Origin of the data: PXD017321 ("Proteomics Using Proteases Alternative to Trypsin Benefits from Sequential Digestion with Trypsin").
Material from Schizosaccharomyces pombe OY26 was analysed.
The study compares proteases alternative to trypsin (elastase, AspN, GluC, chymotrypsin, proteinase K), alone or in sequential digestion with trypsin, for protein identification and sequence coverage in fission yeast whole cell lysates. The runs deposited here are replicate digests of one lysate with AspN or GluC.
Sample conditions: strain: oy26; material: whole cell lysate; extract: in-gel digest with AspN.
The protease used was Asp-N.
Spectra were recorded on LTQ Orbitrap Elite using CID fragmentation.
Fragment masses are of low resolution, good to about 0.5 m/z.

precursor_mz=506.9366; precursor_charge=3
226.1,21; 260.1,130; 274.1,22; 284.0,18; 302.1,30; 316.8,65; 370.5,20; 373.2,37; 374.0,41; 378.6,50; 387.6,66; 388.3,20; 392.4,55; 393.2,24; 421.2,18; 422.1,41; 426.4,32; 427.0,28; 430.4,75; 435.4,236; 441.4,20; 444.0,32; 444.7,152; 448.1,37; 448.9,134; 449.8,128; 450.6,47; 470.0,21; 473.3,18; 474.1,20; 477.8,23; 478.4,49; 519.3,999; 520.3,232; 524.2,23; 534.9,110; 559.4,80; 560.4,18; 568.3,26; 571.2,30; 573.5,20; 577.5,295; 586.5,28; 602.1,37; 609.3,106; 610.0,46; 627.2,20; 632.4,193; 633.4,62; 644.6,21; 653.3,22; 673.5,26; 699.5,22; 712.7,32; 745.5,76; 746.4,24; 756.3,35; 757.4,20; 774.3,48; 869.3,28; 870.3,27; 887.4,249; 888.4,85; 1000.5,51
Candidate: DWKNETLIPFQK, 99%
PTMs: none
Matched intensity: 59%
Bond coverage: 4 of 11
Source protein: ATP-dependent RNA helicase dbp2 (dbp2, P24782)
Position in protein: 73-84
Organism: Schizosaccharomyces pombe
Precursor neutral mass: 1517.788 Da
Order not fixed by the main ion series: D1-W2, K3-T6, P9-K12
Assigned peaks: y4^2+ 260.1; a2 274.1; b2 302.1; y6^2+ 373.2; b6^2+ 387.6; b7-18^2+ 435.4; b7^2+ 444.7; y4 519.3; y4 isotope 520.3; y10^2+ 609.3; y5 632.4; y5 isotope 633.4; y6 745.5; y6 isotope 746.4; b6-18 756.3; b6-18 isotope 757.4; b6 774.3; b7 887.4; b7 isotope 888.4; b8 1000.5